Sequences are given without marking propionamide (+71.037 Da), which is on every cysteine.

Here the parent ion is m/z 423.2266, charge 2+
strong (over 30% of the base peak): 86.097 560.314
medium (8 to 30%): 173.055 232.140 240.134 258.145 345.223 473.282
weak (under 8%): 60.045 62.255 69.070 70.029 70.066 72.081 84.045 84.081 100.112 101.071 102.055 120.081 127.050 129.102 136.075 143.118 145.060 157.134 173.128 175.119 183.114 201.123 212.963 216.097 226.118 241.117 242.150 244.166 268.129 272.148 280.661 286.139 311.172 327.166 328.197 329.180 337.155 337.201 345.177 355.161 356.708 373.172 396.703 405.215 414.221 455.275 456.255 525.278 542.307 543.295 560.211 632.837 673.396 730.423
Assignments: {"y(1)": 175.119, "y(2)": 232.140, "y(3)": 345.223, "y(4)": 473.282, "y(5)": 560.314, "y(5)++": 280.661, "y(6)": 673.396, "y(6)++": 337.201, "y(7)": 730.423, "b(2)": 173.055, "b(3)": 286.139, "b(4)": 373.172, "y(3)-NH3": 328.197, "y(4)-H2O": 455.275, "y(4)-NH3": 456.255, "y(5)-H2O": 542.307, "y(5)-NH3": 543.295, "y(5)-NH3++": 272.148, "y(7)-H2O++": 356.708, "b(3)-H2O": 268.129, "b(4)-H2O": 355.161, "a(2)": 145.060, "a(3)": 258.145, "a(4)": 345.177, "precursor-H2O++": 414.221, "int(LS-CO)": 173.128, "int(LS-H2O)": 183.114, "int(LS)": 201.123, "int(SQ)": 216.097, "int(QL)": 242.150, "int(LSQ-H2O)": 311.172, "int(LSQ)": 329.180, "S immonium": 60.045, "Q-NH3 immonium": 84.045, "L/I immonium": 86.097, "Q immonium": 101.071}
Candidates:
* N[Deamidated]GLSQLGR - secure
Mods: deamidation on N1 | Intensity explained: 82% | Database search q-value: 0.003 | Source protein: Phosphoenolpyruvate carboxykinase, cytosolic [GTP] (PCK1, Q8HYZ4) | Location: 108-115 | Order not shown by the fragments: none

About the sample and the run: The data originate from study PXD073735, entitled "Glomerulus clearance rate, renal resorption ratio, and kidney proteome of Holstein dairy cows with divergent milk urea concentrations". Organism of origin: Bos taurus. Experimental condition: strain: German Holstein; material: kidney cortex and medulla; medium: total mixed ration, 15% crude protein. The proteins underwent trypsin digestion. Instrument used: Q Exactive HF.